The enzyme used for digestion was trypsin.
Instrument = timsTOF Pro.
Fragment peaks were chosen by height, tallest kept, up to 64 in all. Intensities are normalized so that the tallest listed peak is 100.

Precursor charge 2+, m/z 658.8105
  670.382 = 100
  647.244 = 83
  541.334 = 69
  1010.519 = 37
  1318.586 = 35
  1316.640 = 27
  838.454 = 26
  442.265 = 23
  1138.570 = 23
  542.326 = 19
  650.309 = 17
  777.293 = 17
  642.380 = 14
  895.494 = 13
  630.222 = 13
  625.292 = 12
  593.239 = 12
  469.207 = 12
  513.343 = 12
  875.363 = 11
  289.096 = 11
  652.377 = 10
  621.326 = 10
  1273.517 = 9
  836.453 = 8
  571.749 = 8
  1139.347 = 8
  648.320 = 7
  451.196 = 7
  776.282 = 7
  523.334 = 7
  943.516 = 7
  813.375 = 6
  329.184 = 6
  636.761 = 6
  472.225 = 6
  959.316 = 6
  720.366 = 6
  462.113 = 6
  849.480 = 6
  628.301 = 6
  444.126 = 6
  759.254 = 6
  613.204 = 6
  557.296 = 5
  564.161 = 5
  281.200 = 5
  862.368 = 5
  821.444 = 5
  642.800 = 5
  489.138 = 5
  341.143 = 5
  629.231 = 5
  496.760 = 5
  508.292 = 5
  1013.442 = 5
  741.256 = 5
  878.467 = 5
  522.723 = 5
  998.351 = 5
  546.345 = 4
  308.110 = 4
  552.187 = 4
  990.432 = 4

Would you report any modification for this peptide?
Yes. Present: carbamidomethylation on C12.

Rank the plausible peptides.
1) KAEIVEPAGDQC(cam) (confidence 99%)

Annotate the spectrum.
670.382 -> b6, 647.244 -> y6, 541.334 -> b5, 1010.519 -> b10, 838.454 -> b8, 442.265 -> b4, 1138.570 -> b11, 650.309 -> p-NH3^2, 642.380 -> a6, 895.494 -> b9, 630.222 -> y6-NH3, 469.207 -> int PAGDQ, 513.343 -> a5, 875.363 -> y8, 289.096 -> y2-H2O, 652.377 -> b6-H2O, 776.282 -> y7, 523.334 -> b5-H2O, 329.184 -> b3, 759.254 -> y7-NH3, 821.444 -> b8-NH3, 341.143 -> int PAGD, 629.231 -> y6-H2O, 496.760 -> b10-H2O^2, 878.467 -> b9-NH3